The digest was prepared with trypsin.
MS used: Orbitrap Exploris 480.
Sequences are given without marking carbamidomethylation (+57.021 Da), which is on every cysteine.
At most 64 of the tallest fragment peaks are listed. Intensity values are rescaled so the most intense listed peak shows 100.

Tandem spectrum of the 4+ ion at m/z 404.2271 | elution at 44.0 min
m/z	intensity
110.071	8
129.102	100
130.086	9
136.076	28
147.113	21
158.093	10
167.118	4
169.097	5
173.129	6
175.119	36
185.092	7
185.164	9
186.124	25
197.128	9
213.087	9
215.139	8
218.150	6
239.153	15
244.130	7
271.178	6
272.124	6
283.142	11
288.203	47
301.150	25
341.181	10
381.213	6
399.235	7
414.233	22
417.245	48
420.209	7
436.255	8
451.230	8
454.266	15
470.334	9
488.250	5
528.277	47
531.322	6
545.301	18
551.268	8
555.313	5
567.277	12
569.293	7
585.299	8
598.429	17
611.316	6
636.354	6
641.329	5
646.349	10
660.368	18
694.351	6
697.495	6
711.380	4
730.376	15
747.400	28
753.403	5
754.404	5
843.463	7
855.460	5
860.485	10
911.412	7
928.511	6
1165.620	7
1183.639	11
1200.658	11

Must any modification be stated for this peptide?
No modifications to list.

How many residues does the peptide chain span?
14 residues in total.

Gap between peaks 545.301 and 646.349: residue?
Delta = 101.048; match: threonine (T) (residue mass 101.048).

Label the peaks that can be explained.
m/z 158.093: y1-17
m/z 175.119: y1
m/z 271.178: y2-17
m/z 288.203: y2
m/z 301.150: GKD internal
m/z 341.181: KDP internal
m/z 399.235: y3-18
m/z 414.233: b4
m/z 417.245: y3
m/z 454.266: PDKL internal
m/z 528.277: y4-17
m/z 545.301: y4
m/z 555.313: PDKLT internal
m/z 646.349: y5
m/z 711.380: b13-18^2+
m/z 730.376: y6-17
m/z 747.400: y6
m/z 754.404: b7
m/z 843.463: y7-17
m/z 860.485: y7
m/z 1183.639: y10-17
m/z 1200.658: y10

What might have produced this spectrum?
  LGKDPDKLTTQELR [firm]

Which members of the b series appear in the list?
b4 and b7.